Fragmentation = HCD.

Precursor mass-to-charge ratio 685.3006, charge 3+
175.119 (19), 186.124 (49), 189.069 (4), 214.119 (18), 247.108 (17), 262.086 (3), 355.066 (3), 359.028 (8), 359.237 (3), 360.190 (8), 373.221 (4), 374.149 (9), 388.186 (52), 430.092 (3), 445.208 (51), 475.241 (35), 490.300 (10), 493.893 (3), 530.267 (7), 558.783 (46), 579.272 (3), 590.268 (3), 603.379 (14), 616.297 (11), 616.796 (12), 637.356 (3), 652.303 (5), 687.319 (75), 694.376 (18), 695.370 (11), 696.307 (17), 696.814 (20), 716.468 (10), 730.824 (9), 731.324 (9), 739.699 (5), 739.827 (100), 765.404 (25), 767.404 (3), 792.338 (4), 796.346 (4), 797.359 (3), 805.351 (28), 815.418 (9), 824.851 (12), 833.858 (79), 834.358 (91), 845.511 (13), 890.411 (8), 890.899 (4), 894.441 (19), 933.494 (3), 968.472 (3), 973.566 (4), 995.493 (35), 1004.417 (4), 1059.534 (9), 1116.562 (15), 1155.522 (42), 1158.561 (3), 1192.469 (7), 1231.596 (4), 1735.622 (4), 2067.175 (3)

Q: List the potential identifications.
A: (pyro)-QYLGMSC(cam)DGPFKPDHYR
P(correct): 99%

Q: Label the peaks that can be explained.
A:
739.83: y12²⁺
834.36: y14²⁺+i
833.86: y14²⁺
687.32: y5
388.19: b3
445.21: b4
558.78: y9²⁺
475.24: y3
805.35: y13²⁺
696.81: y11²⁺+i
175.12: y1
247.11: a2
696.31: y11²⁺
1116.56: y9
824.85: y14-H2O²⁺
616.80: y10²⁺+i
616.30: y10²⁺
815.42: y6
1059.53: y8
731.32: y12-NH3²⁺
730.82: y12-H2O²⁺
890.41: y15²⁺
360.19: a3
530.27: y8²⁺
796.35: y13-H2O²⁺
373.22: PFK internal
189.07: GM internal
1231.60: y10
590.27: y4

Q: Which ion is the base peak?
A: The peak at m/z 739.827 is the ion y12²⁺, which here means the last 12 residues (SCDGPFKPDHYR), charge 2+.